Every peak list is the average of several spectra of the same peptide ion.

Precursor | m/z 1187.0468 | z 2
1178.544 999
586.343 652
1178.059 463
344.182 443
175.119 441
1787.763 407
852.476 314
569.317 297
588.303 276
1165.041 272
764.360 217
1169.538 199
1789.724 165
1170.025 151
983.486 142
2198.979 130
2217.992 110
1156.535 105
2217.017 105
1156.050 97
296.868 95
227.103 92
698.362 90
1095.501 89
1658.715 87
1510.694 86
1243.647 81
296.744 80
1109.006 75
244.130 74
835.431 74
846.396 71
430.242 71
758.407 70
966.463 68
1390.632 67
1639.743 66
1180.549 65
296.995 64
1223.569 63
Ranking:
1) ALQSMWETWQEMHEPGTRR: 90%
Formula: C102H153N31O31S2
Monoisotopic mass: 2372.0790 Da
Intensity explained: 60%
Bond coverage: 5 of 18
Source protein: Biosynthetic arginine decarboxylase (speA, P21170)
Protein's organism: Escherichia coli
Marked peaks: 1178.544 is parent-NH3²⁺; 586.343 is y5; 1178.059 is parent-H2O²⁺; 175.119 is y1; 1787.763 is b14; 569.317 is y5-NH3; 764.360 is y12²⁺; 983.486 is y8; 2198.979 is b18; 227.103 is internal EP; 698.362 is y6-NH3; 1095.501 is y9-NH3; 1658.715 is b13; 1510.694 is y12-NH3; 846.396 is b7; 966.463 is y8-NH3; 1390.632 is b11; 1639.743 is y13-NH3; 1223.569 is y10-NH3

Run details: Taxon: Escherichia coli. Dissociation method: HCD.